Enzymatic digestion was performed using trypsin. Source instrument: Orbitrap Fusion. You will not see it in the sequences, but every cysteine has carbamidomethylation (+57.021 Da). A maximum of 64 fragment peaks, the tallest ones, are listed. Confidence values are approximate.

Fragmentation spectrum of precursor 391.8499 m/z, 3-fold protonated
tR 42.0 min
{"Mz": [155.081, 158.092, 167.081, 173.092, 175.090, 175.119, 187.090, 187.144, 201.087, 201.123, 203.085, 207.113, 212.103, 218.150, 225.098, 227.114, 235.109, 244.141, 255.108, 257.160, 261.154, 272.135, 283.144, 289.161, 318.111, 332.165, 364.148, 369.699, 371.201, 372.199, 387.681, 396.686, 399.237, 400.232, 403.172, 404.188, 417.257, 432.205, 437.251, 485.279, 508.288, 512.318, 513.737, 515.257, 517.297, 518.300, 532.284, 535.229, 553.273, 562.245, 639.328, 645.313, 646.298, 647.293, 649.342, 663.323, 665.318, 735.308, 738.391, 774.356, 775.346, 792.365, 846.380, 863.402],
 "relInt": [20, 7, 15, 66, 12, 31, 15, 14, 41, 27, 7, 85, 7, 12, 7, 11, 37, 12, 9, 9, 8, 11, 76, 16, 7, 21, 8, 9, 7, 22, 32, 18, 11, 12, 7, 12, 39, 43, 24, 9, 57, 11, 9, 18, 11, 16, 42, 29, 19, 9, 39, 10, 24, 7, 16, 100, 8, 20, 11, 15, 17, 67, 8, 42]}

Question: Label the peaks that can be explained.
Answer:
y2+ +NK: 261.154
y3+ +R: 417.257
y4+ +D: 532.284
y5+ +M: 663.323
y5++: 332.165
y6+ +E: 792.365
y6++: 396.686
y7+ +A: 863.402
y7++: 432.205
y8++ +Y: 513.737
y3-NH3+: 400.232
y4-NH3+: 515.257
y5-H2O+: 645.313
y5-NH3+: 646.298
y6-H2O+: 774.356
y6-NH3+: 775.346
y6-H2O++: 387.681
y7-NH3+: 846.380
a2+: 283.144
internal AE-CO: 173.092
internal AE: 201.087
internal YA-CO: 207.113
internal YA: 235.109
internal DR-CO: 244.141
internal DR: 272.135
internal YAE: 364.148
internal MDR: 403.172

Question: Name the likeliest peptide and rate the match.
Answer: FYAEMDRNK
Probability correct: 99%

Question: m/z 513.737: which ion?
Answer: You are looking at y8++ at m/z 513.737, which corresponds to the last 8 residues (YAEMDRNK), charge 2+.

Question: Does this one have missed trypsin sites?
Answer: 1 skipped, after R7.